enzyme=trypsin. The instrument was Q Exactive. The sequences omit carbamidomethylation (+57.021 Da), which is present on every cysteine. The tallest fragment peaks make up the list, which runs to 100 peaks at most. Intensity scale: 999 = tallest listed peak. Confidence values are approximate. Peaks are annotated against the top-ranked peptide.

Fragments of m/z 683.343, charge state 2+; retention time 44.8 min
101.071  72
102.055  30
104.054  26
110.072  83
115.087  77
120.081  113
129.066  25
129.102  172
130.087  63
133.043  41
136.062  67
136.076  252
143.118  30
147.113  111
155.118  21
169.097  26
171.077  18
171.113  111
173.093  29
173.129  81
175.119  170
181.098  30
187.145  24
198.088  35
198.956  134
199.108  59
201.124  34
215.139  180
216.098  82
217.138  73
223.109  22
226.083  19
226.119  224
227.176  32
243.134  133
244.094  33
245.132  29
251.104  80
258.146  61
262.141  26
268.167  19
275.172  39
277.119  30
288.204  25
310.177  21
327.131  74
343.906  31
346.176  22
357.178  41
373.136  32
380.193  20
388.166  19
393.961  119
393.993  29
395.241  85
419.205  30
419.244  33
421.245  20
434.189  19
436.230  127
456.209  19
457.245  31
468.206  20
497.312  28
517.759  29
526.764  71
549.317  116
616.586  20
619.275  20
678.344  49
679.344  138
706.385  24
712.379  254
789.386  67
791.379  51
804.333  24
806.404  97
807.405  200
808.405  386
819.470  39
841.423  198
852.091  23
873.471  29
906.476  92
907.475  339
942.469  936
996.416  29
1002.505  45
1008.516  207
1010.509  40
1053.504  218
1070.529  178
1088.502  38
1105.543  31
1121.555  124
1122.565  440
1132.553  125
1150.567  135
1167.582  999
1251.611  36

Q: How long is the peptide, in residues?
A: The peptide is 11 residues long.

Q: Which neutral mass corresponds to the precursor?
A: Applying (m/z − 1.00728) × 2 yields 1364.671 Da.

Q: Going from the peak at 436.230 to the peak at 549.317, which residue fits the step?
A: A residue mass of 113.084, that of leucine or isoleucine (L/I), matches the observed gap of 113.087.

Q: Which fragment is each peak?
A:
- 101.071: immonium Q
- 102.055: immonium E
- 120.081: immonium F
- 136.076: immonium Y
- 171.113: a2+
- 175.119: y1+
- 181.098: b2-H2O+
- 199.108: b2+
- 226.119: PQ internal
- 268.167: a3+
- 419.205: y3-NH3+
- 436.230: y3+
- 456.209: PQTE internal
- 526.764: y8-H2O++
- 549.317: y4+
- 619.275: PQTEY internal
- 712.379: y5+
- 841.423: y6+
- 942.469: y7+
- 1053.504: y8-NH3+
- 1070.529: y8+
- 1167.582: y9+
- 1251.611: y10-NH3+

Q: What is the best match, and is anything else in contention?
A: PTPQTEYIFNR, probability 0.99

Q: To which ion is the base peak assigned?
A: mz=1167.582; ion=y9+; description=the last 9 residues (PQTEYIFNR), charge 1+